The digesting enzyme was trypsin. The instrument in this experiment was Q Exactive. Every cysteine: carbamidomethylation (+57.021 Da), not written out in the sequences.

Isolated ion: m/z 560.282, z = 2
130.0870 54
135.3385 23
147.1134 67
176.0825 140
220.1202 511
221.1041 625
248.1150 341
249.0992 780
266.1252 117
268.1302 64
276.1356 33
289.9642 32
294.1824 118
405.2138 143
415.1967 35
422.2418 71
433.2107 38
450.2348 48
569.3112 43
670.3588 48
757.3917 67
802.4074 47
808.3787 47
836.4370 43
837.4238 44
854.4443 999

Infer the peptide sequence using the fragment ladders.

Taking the precursor at m/z 560.282 with its charge of 2+, we get a neutral mass of 1118.549 Da.

The y series goes from the C-terminus, and its starting value is water plus a proton (19.018):
y1 147.1134: +128.0956 = K
y2 294.1824: +147.0690 = F
y3 422.2418: +128.0594 = Q
y4 569.3112: +147.0694 = F
y5 670.3588: +101.0476 = T
y6 757.3917: +87.0329 = S
y7 854.4443: +97.0526 = P
MH+ exceeds the last y ion by 265.11, corresponding to tentatively H + Q, order unknown

Combined: <265.11>PSTFQFK. These steps give only the mass of each gap.

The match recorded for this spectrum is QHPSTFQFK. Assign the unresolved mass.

The gap of 265.11 is QH, calculated 265.117.
Peptide mass: 1118.551 Da (calculated).

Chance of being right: 0.99
Explained peaks: 147.1134 -> y1 +K | 294.1824 -> y2 +F | 422.2418 -> y3 +Q | 569.3112 -> y4 +F | 670.3588 -> y5 +T | 757.3917 -> y6 +S | 854.4443 -> y7 +P | 266.1252 -> b2 +QH | 276.1356 -> b5++ +PST | 130.0870 -> y1-NH3 | 405.2138 -> y3-NH3 | 836.4370 -> y7-H2O | 837.4238 -> y7-NH3 | 248.1150 -> b2-H2O | 249.0992 -> b2-NH3 | 808.3787 -> b7-H2O | 433.2107 -> PSTF internal